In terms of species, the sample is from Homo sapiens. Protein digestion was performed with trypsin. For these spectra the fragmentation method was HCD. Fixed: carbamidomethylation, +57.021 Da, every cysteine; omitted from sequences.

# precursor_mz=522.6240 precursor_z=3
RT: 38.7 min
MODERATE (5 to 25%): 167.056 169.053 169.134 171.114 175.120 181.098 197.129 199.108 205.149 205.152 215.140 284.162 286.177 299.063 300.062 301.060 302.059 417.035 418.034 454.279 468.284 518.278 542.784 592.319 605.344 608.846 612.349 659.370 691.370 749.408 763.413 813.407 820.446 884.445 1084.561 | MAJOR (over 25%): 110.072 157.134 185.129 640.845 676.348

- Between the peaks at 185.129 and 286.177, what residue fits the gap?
  Between the peaks lies a gap of 101.048, matching threonine (T), for which the residue mass is 101.048.

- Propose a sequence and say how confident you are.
  ALTPVSIAHGTPVM(ox)R
Assignment confidence: high, 99%
Also possible: nothing close

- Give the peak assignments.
  imm. H at 110.072, a(2) at 157.134, PV-CO internal at 169.134, TP-CO internal at 171.114, y(1) at 175.120, TP-H2O internal at 181.098, b(2) at 185.129, PV internal at 197.129, TP internal at 199.108, LT internal at 215.140, PVS internal at 284.162, b(3) at 286.177, y(4)-CH4SO at 454.279, PVSIA internal at 468.284, y(4) at 518.278, y(10)(2+) at 542.784, y(11)(2+) at 592.319, PVSIAH internal at 605.344, y(12)-CH4SO(2+) at 608.846, y(6)-CH4SO at 612.349, y(12)(2+) at 640.845, y(13)-CH4SO(2+) at 659.370, y(6) at 676.348, y(13)(2+) at 691.370, y(7)-CH4SO at 749.408, y(7) at 813.407, y(8)-CH4SO at 820.446, y(8) at 884.445, y(10) at 1084.561

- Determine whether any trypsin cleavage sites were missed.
  None.

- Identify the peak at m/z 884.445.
  You are looking at y(8) at m/z 884.445, which corresponds to the last 8 residues (AHGTPVMR), charge 1+.